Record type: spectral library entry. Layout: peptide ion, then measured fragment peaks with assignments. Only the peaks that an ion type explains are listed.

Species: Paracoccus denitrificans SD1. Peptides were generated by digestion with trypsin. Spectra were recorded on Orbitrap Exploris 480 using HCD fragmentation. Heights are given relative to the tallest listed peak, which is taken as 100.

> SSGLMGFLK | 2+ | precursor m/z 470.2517
[84.08, 5] <immonium K-NH3>
[86.10, 94] <immonium L/I>
[104.05, 9] <immonium M>
[120.08, 27] <immonium F>
[129.10, 12] <y1-H2O>
[130.09, 9] <y1-NH3>
[143.12, 18] <int(GL-CO)>
[147.08, 100] <a2>
[147.11, 24] <y1>
[157.06, 14] <b2-H2O>
[171.11, 5] <int(GL)>
[175.07, 56] <b2>
[214.08, 33] <b3-H2O>
[232.09, 19] <b3>
[260.20, 22] <y2>
[317.18, 11] <a4>
[336.14, 12] <int(MGF)>
[345.18, 5] <b4>
[359.17, 5] <int(GLMG)>
[407.26, 8] <y3>
[461.25, 5] <parent-H2O(2+)>
[464.29, 37] <y4>
[595.33, 51] <y5>
[708.41, 13] <y6>
[765.43, 65] <y7>
[852.46, 10] <y8>
ID confidence: high, 99%

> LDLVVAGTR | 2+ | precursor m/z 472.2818
[72.08, 6] <immonium V>
[86.10, 100] <immonium L/I>
[158.09, 1] <y1-NH3>
[175.12, 5] <y1>
[185.16, 12] <int(LV-CO)>
[199.14, 2] <int(VV)>
[201.12, 16] <a2>
[213.16, 7] <int(LV)>
[228.13, 1] <int(VAG)>
[229.12, 29] <b2>
[259.14, 1] <y2-NH3>
[314.21, 4] <a3>
[316.16, 2] <y3-NH3>
[328.19, 5] <int(DLV)>
[333.19, 10] <y3>
[342.20, 22] <b3>
[387.20, 2] <y4-NH3>
[404.22, 23] <y4>
[413.28, 4] <a4>
[427.25, 2] <int(DLVV)>
[441.27, 4] <b4>
[486.26, 2] <y5-NH3>
[503.29, 65] <y5>
[602.36, 31] <y6>
[715.45, 21] <y7>
[830.47, 12] <y8>
ID confidence: high, 99%